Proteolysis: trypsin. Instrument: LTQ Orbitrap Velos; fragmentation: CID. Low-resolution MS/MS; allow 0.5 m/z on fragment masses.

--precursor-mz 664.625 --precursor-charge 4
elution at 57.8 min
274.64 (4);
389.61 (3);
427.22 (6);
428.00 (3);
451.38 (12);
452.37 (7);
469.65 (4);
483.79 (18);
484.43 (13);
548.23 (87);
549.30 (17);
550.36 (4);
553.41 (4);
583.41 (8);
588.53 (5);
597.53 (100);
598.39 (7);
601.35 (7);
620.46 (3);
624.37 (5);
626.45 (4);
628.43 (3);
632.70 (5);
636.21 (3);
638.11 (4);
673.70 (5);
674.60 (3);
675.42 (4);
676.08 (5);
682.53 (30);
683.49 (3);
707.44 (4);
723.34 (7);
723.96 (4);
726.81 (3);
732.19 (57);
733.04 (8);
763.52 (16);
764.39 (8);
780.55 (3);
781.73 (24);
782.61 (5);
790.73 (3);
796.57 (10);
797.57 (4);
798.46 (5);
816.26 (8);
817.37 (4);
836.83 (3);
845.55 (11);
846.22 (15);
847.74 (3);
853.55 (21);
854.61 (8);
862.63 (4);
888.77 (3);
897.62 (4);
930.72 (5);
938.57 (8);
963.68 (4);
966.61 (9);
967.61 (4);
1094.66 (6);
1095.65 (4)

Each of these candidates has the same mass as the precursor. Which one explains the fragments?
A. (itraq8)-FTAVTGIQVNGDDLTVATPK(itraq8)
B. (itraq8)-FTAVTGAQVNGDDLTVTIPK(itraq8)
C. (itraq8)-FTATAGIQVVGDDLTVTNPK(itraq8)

(C)

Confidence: confident
Labelled peaks: y1 (451.38) | b7++ (483.79) | y2 (548.23) | y2 M+1 (549.30) | b2 (553.41) | b9++ (597.53) | b3 (624.37) | b11++ (675.42) | y10++ (682.53) | b4-H2O (707.44) | y11++ (732.19) | y4 (763.52) | y4 M+1 (764.39) | y12++ or b13-H2O++ (781.73) | b5 (796.57) | b5 M+1 (797.57) | y13++ or y5-NH3 (845.55) | b6 (853.55) | b6 M+1 (854.61) | y5 (862.63) | b15++ (897.62) | y15++ (930.72) | y6 (963.68) | b7 (966.61) | b7 M+1 (967.61) | b8 (1094.66) | b8 M+1 (1095.65)